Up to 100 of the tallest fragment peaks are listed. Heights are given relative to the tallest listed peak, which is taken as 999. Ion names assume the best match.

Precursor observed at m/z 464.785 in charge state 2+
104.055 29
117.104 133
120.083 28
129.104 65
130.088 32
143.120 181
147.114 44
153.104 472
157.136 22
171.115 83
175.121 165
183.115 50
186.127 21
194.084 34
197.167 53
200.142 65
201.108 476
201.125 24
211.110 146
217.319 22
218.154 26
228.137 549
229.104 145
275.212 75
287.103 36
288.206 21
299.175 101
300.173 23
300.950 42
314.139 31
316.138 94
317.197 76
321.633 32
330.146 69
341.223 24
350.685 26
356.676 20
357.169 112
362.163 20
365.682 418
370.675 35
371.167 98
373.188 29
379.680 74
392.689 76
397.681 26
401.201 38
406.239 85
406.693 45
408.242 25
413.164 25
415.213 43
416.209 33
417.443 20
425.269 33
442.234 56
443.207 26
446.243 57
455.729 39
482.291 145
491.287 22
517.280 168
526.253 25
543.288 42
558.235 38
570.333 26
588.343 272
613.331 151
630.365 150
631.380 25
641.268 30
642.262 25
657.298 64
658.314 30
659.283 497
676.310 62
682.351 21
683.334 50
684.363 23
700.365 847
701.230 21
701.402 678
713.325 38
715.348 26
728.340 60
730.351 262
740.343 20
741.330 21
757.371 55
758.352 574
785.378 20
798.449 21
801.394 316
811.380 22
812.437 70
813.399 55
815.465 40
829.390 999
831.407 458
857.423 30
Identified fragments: y1-H2O at 129.104 | y1-NH3 at 130.088 | y1 at 147.114 | a2 at 200.142 | b2-NH3 at 211.110 | b2 at 228.137 | y2 at 275.212 | b3 at 341.223 | y7++ at 408.242 | y4 at 491.287 | y5-H2O at 570.333 | y5 at 588.343 | y7-NH3 at 798.449 | y7 at 815.465
Hits: {"LNLPTDKK": 0.90}
Molecular formula: C41H73N11O13
Intensity explained: 12%
Backbone bonds with an ion: 6 of 7
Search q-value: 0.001
Residues the ladder does not order: T5-D6
Another precursor seems to contribute: VQALAEAAR (2+, m/z 464.77): y1 at 175.121 | b3 at 299.175 | y3 at 317.197 | y4 at 446.243 | y5 at 517.280 | y6 at 630.365 | y7 at 701.402

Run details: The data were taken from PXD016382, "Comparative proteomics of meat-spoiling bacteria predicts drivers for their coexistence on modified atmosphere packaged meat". Sample details: material: bacterial cells; medium: meat simulation medium; time: exponential growth phase. Digestion was done with trypsin. The mass spectrometer used was Q Exactive HF-X, with HCD as the fragmentation method.